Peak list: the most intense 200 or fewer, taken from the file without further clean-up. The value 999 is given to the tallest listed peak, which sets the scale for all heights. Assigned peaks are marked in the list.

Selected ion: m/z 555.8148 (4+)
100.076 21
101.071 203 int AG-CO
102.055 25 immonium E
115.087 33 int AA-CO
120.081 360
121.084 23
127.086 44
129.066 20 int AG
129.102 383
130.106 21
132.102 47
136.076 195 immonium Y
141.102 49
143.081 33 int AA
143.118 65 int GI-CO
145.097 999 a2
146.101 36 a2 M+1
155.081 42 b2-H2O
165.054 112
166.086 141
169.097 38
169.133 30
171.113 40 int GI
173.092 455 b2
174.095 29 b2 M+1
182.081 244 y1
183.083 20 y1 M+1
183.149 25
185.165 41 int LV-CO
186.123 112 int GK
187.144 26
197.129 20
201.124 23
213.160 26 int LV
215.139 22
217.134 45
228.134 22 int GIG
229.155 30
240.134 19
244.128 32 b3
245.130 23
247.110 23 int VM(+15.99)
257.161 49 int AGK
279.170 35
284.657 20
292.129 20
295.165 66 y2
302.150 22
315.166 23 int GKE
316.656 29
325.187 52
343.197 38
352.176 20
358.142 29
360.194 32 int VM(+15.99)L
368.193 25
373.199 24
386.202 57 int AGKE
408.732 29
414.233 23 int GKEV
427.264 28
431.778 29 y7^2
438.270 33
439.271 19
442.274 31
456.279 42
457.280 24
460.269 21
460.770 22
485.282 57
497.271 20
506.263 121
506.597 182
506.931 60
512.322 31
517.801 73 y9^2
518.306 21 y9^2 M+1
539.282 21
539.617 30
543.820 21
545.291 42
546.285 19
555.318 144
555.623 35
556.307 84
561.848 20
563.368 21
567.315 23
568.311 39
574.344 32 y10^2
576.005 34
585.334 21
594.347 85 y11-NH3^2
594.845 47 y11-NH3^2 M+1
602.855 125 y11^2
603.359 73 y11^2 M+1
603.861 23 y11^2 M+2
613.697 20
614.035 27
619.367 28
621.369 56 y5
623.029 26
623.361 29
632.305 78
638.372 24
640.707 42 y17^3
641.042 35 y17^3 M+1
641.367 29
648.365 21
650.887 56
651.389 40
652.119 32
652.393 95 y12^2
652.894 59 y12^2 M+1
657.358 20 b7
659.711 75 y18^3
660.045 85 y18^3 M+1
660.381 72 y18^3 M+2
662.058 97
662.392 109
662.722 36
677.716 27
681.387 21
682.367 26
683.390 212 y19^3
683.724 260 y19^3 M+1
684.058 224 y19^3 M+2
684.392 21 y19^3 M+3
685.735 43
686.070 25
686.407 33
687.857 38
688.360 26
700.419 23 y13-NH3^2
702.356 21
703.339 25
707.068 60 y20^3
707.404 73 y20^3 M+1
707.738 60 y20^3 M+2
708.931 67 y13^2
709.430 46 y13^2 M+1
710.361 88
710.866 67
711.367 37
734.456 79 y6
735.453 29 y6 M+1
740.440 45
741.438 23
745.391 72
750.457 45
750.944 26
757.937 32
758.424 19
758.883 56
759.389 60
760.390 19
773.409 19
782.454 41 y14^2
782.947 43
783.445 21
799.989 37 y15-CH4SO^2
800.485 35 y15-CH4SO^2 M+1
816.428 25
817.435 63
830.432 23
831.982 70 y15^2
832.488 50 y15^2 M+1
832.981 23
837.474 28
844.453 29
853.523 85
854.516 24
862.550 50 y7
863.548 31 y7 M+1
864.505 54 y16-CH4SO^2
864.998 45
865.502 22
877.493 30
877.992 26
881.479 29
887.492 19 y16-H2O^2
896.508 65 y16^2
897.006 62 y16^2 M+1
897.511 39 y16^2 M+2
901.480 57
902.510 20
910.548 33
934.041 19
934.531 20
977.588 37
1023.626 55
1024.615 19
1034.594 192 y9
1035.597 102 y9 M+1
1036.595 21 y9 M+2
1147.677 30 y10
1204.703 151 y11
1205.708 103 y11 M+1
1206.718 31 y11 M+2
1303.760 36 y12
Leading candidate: TAAGKEVM(+15.99)LVGIGDKIRGILY, 0.99
Monoisotopic mass: 2219.2348 Da; Precursor mass error: -2.1 ppm; Intensity explained: 54%; Bond coverage: 17 of 20; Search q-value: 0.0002; Source protein: ATP synthase F(1) complex subunit gamma, mitochondrial (ATP5F1C, P36542); Position in protein: 122-142; Taxon: Homo sapiens; Precursor neutral mass: 2219.230 Da; Residues whose order the peaks leave open: G13-D14, R17-I19

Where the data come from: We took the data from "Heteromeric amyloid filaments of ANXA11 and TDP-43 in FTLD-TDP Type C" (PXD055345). The analysed material came from Homo sapiens. Conditions of this sample: material: prefrontal cortex, sarkosyl-insoluble filament extract; clinical group: FTLD-TDP type C; extract: sarkosyl-insoluble, chymotrypsin digest; fraction: 4. The proteins were cleaved with chymotrypsin. Mass spectrometer Q Exactive Plus, fragmentation HCD.